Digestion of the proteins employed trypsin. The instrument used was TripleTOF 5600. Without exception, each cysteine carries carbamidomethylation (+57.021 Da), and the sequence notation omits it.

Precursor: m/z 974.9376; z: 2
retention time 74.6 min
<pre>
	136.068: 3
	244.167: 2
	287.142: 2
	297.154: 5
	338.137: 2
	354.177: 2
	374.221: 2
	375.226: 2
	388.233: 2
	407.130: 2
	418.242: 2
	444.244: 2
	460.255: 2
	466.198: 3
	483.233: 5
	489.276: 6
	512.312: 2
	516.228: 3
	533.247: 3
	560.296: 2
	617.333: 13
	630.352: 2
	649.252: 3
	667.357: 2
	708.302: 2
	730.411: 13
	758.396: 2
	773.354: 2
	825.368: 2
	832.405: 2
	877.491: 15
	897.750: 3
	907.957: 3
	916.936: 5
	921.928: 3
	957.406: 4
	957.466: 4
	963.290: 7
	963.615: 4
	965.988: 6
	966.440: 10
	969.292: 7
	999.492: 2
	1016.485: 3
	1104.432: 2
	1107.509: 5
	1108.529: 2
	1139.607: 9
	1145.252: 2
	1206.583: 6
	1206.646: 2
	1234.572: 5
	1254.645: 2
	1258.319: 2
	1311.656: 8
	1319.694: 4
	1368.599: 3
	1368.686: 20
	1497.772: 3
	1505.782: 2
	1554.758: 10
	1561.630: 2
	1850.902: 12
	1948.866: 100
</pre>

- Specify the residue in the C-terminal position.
  It is lysine (K).

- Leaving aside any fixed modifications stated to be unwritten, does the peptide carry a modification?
  Yes. Mods: phosphorylation on S1.

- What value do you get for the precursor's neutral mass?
  (m/z − 1.00728) × 2 = 1947.861 Da.

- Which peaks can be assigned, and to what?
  {"244.167": "y2 +PK", "489.276": "y5 +TGS", "560.296": "y6 +A", "617.333": "y7 +G", "730.411": "y8 +L", "877.491": "y9 +F", "1139.607": "y11 +YV", "1254.645": "y12 +D", "1311.656": "y13 +G", "1368.686": "y14 +G", "1554.758": "y16 +GE", "1561.630": "b15", "297.154": "b3-H3PO4", "354.177": "b4-H3PO4", "1234.572": "b12-H3PO4", "966.440": "parent-NH3 2+", "1948.866": "parent"}

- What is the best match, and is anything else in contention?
  S[Phospho]LNGEGGDYVFLGATGSPK [almost certain, 99%]

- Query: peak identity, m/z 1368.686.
  Ion y14 is the peak at m/z 1368.686: the last 14 residues (GGDYVFLGATGSPK), charge 1+.

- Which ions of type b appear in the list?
  b15.

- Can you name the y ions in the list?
  y2, y5, y6, y7, y8, y9, y11, y12, y13, y14 and y16.